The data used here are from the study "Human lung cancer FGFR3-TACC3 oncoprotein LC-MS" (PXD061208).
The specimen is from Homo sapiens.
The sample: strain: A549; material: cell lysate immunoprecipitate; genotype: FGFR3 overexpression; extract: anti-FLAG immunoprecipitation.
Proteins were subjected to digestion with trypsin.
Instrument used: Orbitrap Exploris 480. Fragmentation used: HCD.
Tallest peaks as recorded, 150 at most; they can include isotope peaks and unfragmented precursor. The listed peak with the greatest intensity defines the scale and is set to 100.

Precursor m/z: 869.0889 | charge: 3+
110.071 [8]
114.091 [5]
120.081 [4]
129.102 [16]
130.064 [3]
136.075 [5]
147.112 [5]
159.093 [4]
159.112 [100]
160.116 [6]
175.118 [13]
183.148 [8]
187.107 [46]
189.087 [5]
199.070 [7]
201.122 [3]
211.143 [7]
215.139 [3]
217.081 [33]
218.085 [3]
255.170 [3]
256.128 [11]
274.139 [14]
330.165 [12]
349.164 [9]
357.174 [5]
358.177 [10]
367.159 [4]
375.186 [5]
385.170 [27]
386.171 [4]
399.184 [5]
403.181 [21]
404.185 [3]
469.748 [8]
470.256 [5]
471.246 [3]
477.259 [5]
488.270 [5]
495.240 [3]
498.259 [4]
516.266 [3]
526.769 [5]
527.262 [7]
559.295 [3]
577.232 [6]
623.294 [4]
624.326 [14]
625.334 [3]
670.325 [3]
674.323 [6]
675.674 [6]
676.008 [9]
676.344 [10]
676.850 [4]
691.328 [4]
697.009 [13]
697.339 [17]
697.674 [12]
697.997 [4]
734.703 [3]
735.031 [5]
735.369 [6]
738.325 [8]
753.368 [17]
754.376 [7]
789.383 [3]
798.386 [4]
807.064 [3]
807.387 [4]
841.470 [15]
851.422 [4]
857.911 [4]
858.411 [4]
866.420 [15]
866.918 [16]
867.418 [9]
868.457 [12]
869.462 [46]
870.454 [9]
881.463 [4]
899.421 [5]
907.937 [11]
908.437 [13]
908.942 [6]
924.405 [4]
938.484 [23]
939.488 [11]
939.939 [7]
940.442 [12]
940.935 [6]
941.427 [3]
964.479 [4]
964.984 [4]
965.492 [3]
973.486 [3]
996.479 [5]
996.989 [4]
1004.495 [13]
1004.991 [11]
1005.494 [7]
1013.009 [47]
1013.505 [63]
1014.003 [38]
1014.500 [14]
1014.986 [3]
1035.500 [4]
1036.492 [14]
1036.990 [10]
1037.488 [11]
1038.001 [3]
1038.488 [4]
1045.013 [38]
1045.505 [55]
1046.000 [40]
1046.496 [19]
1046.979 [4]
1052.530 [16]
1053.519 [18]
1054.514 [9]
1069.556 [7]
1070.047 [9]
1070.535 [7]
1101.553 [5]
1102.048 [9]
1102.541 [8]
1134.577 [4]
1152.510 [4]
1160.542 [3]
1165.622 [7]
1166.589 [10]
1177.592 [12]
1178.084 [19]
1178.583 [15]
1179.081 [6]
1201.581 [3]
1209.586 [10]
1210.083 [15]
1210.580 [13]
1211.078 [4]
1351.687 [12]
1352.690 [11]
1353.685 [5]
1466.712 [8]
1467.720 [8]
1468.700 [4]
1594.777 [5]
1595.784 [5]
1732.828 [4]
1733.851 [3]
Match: SVSELPIM[+15.9949]HQDWLNGKEFKC[+71.0371]R as its M+1 isotope
Confidence: 0.90
Observed mass: 2604.245 Da (M+1 peak)
Fragment annotation: 110.071 = imm(H), 120.081 = imm(F), 159.093 = imm(W), 159.112 = a2+, 160.116 = a2+ 13C, 175.118 = y1+, 183.148 = LP-CO internal, 187.107 = b2+, 189.087 = SE-CO internal, 199.070 = SE-H2O internal, 211.143 = LP internal, 217.081 = SE internal, 218.085 = SE internal 13C, 256.128 = b3-H2O+, 274.139 = b3+, 330.165 = SEL internal, 349.164 = y2+, 358.177 = PIM[+15.9949] internal, 375.186 = a4+, 385.170 = b4-H2O+, 386.171 = b4-H2O+ 13C, 403.181 = b4+, 404.185 = b4+ 13C, 469.748 = y7++, 477.259 = y3+, 488.270 = a5+, 495.240 = PIM[+15.9949]H internal, 498.259 = b5-H2O+, 516.266 = b5+, 526.769 = y8++, 623.294 = PIM[+15.9949]HQ internal, 624.326 = y4+, 625.334 = y4+ 13C, 738.325 = PIM[+15.9949]HQD internal, 753.368 = y5+, 754.376 = y5+ 13C, 789.383 = y12-NH3++, 857.911 = y13-NH3++, 858.411 = y13-NH3++ 13C, 866.420 = y13++, 866.918 = y13++ 13C, 867.418 = y13++ 13C2, 881.463 = y6+, 907.937 = y14-CH4SO++, 908.437 = y14-CH4SO++ 13C, 908.942 = y14-CH4SO++ 13C2, 938.484 = y7+, 939.488 = y7+ 13C, 939.939 = y14++, 940.442 = y14++ 13C, 940.935 = y14++ 13C2, 964.479 = y15-CH4SO++, 964.984 = y15-CH4SO++ 13C, 965.492 = y15-CH4SO++ 13C2, 996.479 = y15++, 996.989 = y15++ 13C, 1013.009 = y16-CH4SO++, 1013.505 = y16-CH4SO++ 13C, 1014.003 = y16-CH4SO++ 13C2, 1014.500 = y16-CH4SO++ 13C3, 1035.500 = y8-NH3+, 1036.492 = y16-NH3++, 1036.990 = y16-NH3++ 13C, 1037.488 = y16-NH3++ 13C2, 1045.013 = y16++, 1045.505 = y16++ 13C, 1046.000 = y16++ 13C2, 1046.496 = y16++ 13C3, 1052.530 = y8+, 1069.556 = y17-CH4SO++, 1101.553 = y17++, 1102.048 = y17++ 13C, 1102.541 = y17++ 13C2, 1165.622 = y9+, 1177.592 = y19-CH4SO++, 1178.084 = y19-CH4SO++ 13C, 1178.583 = y19-CH4SO++ 13C2, 1179.081 = y19-CH4SO++ 13C3, 1209.586 = y19++, 1210.083 = y19++ 13C, 1210.580 = y19++ 13C2, 1211.078 = y19++ 13C3, 1351.687 = y10+, 1352.690 = y10+ 13C, 1353.685 = y10+ 13C2, 1466.712 = y11+, 1467.720 = y11+ 13C, 1594.777 = y12+, 1595.784 = y12+ 13C